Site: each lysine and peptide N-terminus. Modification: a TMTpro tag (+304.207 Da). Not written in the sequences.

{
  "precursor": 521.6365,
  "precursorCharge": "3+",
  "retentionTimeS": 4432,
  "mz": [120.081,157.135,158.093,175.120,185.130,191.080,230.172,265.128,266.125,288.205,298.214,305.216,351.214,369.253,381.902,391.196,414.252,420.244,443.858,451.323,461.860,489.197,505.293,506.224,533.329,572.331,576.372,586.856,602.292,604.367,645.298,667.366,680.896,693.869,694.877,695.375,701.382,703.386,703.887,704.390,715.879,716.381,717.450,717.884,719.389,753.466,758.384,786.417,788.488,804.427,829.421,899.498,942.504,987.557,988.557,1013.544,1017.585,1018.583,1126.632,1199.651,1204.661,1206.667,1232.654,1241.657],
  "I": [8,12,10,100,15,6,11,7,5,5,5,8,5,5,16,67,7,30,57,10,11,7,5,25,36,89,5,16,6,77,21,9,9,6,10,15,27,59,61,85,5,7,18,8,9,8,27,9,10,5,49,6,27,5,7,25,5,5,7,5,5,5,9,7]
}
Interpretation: DLALAIRDSER
Match confidence: 99%
Alternatives: n/a
Chemical formula: C60[13C]7H116N18[15N]2O22
Mass error: +8.2 ppm
Intensity explained: 56%
Cleavages seen: 8 of 10
Protein: Macrophage-capping protein (Capg, P24452)
Position in protein: 194-204
Protein's organism: Mus musculus
Order not fixed by the main ion series: I6-R7, S9-E10
Peak annotations:
mz,ion
175.120,y(1)
391.196,y(3)
506.224,y(4)
572.331,y(10)++
420.244,b(1)
533.329,b(2)
604.367,b(3)
717.450,b(4)
788.488,b(5)
586.856,b(8)++
158.093,y(1)-NH3
489.197,y(4)-NH3
645.298,y(5)-NH3
758.384,y(6)-NH3
829.421,y(7)-NH3
942.504,y(8)-NH3
1013.544,y(9)-NH3
1126.632,y(10)-NH3
576.372,a(3)
157.135,int(LA-CO)
185.130,int(LA)
298.214,int(LAL)
369.253,int(LALA)
305.216,tag ion

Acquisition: Species of origin: Mus musculus. The study examines how protein solubility in mouse cerebellum changes with age, profiling soluble and insoluble (insolubilome) tissue fractions. Samples were pooled in one 18-plex TMT set, and each run is one basic pH reverse phase fraction of that pooled mix. Recorded for this sample: run type: fraction series; material: cerebellum; fraction: 64. The protease here was trypsin. Run on Orbitrap Exploris 480, fragmented with HCD.